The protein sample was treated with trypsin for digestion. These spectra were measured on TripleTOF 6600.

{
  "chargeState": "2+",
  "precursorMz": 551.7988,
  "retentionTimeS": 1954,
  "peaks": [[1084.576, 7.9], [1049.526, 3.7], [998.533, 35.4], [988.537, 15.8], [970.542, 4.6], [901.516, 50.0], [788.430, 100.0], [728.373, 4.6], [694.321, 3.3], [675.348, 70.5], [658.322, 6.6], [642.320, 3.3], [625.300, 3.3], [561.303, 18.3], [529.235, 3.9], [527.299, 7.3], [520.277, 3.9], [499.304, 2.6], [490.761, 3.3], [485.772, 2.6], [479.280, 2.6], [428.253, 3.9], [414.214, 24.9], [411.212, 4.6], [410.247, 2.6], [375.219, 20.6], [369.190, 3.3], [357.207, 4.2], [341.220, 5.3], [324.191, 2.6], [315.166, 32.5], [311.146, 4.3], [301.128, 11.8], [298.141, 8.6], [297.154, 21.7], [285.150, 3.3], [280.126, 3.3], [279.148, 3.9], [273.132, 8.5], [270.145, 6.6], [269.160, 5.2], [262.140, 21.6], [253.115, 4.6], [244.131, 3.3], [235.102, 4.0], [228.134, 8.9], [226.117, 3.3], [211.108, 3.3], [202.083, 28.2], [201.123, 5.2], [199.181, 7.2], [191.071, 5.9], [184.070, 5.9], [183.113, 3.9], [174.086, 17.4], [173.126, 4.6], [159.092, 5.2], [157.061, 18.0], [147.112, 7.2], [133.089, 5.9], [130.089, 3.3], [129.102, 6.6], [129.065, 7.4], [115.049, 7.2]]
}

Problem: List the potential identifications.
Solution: NSLINWIDK
Estimated confidence: near certain, 99%

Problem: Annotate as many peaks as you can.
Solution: 129.102 y1-18, 147.112 y1, 159.092 Imm-W, 174.086 a2, 183.113 int(SL-18), 184.070 b2-18, 201.123 int(SL), 202.083 b2, 228.134 int(IN), 244.131 y2-18, 262.140 y2, 297.154 b3-18, 298.141 b3-17, 301.128 int(NW), 315.166 b3, 341.220 int(LIN), 357.207 y3-18, 375.219 y3, 414.214 int(INW), 428.253 b4, 485.772 y8-18^2+, 527.299 int(LINW), 561.303 y4, 658.322 y5-17, 675.348 y5, 728.373 b6, 788.430 y6, 901.516 y7, 970.542 y8-18, 988.537 y8